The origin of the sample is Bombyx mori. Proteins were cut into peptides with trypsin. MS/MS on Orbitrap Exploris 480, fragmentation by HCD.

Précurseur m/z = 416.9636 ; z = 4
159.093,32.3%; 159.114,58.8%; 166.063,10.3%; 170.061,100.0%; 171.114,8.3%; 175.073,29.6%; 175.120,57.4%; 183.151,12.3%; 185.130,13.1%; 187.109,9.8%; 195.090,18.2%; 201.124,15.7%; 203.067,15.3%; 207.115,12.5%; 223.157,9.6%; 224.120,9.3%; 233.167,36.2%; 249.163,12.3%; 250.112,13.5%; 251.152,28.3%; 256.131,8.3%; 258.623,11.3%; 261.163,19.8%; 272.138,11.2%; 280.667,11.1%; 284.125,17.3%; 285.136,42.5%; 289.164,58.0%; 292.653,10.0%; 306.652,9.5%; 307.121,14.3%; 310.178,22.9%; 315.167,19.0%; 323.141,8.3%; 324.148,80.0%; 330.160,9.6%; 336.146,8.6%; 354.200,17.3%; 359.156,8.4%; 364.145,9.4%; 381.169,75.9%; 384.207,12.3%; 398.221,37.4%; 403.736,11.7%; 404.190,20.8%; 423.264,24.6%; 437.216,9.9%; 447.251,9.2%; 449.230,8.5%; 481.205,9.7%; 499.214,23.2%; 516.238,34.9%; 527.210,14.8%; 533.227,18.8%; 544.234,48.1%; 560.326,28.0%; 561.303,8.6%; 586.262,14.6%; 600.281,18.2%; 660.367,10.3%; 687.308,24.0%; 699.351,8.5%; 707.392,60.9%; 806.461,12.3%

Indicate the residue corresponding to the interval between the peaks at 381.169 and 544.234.
The step is 163.065; tyrosine (Y) has residue mass 163.063 and matches it.

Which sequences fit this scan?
{"WHGYIDSVFHLYK": "99%"}

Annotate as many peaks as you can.
y2	310.178
y3	423.264
y4	560.326
y4^2+	280.667
y5	707.392
y5^2+	354.200
y6	806.461
y6^2+	403.736
y7^2+	447.251
y9^2+	561.303
b2	324.148
b3	381.169
b4	544.234
a4	516.238
int VFH	384.207
int FHL	398.221
Imm-W	159.093

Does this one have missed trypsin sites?
None.

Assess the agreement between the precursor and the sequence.
The calculated m/z comes out at 416.9610, for an error of +6.3 ppm.

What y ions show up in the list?
y2, y3, y4, y5, y6, y7 and y9.